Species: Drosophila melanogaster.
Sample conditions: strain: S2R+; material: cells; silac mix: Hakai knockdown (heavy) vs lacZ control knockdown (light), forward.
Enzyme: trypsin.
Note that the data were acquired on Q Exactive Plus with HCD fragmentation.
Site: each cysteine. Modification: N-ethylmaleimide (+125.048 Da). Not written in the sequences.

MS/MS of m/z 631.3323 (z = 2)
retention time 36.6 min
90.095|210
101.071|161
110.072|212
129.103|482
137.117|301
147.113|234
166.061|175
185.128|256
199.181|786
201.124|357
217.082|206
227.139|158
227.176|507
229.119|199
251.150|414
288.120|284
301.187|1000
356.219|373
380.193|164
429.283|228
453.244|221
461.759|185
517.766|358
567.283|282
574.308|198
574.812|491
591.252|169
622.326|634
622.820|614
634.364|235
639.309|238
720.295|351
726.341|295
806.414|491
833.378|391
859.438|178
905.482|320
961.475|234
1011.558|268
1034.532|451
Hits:
- [-17.0265]-QLDNHEIKPGK, firm
Molecular formula: C55H88N16O18 | Calculated mass: 1260.6463 Da | Explained intensity: 42% | Bond coverage: 6 of 10 | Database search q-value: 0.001
Peaks accounted for: 101.07: imm. Q; 110.07: imm. H; 129.10: y1-H2O; 147.11: y1; 301.19: y3; 380.19: internal HEI; 429.28: y4; 453.24: y8-NH3 2+; 461.76: y8 2+; 591.25: b5; 622.33: precursor-H2O 2+; 622.82: precursor-NH3 2+; 720.30: b6; 833.38: b7; 905.48: y8-NH3; 961.48: b8